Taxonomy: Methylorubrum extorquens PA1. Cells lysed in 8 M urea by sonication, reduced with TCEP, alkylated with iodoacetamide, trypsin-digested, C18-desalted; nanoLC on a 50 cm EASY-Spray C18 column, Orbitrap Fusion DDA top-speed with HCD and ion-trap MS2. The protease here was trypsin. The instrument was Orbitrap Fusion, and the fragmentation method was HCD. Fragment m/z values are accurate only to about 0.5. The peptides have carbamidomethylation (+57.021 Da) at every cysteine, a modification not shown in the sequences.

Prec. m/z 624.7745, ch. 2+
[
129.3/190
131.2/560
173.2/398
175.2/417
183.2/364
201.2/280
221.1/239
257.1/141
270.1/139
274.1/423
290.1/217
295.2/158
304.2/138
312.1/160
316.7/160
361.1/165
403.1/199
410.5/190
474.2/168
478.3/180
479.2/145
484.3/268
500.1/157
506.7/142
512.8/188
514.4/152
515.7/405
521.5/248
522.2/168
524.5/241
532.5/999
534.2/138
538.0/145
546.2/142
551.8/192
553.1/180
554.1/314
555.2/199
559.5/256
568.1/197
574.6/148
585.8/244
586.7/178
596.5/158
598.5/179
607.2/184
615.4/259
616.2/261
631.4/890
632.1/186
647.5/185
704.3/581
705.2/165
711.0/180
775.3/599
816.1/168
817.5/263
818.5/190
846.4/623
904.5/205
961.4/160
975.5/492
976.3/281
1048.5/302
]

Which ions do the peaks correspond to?
175.2  y1 +R
290.1  y2 +D
484.3  y4 +GH
704.3  y6 +GY
775.3  y7 +A
846.4  y8 +A
975.5  y9 +E
274.1  b2 +LC
403.1  b3 +E
474.2  b4 +A
705.2  y6 isotope
976.3  y9 isotope

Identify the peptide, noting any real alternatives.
{"LCEAAGYGHDR": "99%"}

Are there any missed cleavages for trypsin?
The peptide contains none.